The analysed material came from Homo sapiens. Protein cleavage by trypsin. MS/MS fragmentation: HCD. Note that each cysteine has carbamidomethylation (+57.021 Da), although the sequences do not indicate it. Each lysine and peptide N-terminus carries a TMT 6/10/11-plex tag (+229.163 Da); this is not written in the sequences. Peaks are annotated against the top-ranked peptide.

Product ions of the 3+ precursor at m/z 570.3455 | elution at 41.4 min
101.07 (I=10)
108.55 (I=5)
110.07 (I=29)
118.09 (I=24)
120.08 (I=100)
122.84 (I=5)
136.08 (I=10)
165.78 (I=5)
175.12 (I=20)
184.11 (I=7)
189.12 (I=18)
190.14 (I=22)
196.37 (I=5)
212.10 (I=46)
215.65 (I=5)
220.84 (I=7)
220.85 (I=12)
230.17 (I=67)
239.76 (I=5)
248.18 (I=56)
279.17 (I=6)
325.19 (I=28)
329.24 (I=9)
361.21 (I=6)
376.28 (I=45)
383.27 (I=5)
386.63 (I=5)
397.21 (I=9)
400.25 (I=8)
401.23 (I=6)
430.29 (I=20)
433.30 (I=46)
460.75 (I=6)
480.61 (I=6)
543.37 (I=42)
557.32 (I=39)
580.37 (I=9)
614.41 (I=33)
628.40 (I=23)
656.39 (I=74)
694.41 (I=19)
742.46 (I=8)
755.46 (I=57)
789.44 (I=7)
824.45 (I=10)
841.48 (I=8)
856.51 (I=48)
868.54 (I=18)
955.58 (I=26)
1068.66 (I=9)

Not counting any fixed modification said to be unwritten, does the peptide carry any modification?
No.

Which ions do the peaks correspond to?
y(1) = 376.28, y(2) = 433.30, y(3) = 580.37, y(4) = 694.41, y(5) = 841.48, b(2) = 401.23, b(4) = 557.32, b(5) = 656.39, b(6) = 755.46, b(7) = 868.54, y(5)-NH3 = 824.45, a(5) = 628.40, immonium F = 120.08, whole tag = 230.17

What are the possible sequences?
  GNVGVVLFNFGK 99%

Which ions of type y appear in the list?
y1, y2, y3, y4 and y5.

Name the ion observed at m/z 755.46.
The signal at m/z 755.46 is annotated b(6): the first 6 residues (GNVGVV), charge 1+.

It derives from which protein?
Deoxyuridine 5'-triphosphate nucleotidohydrolase, mitochondrial (DUT, P33316), residues 195 to 206.

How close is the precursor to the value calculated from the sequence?
+4.0 ppm, based on a calculated m/z of 570.3432.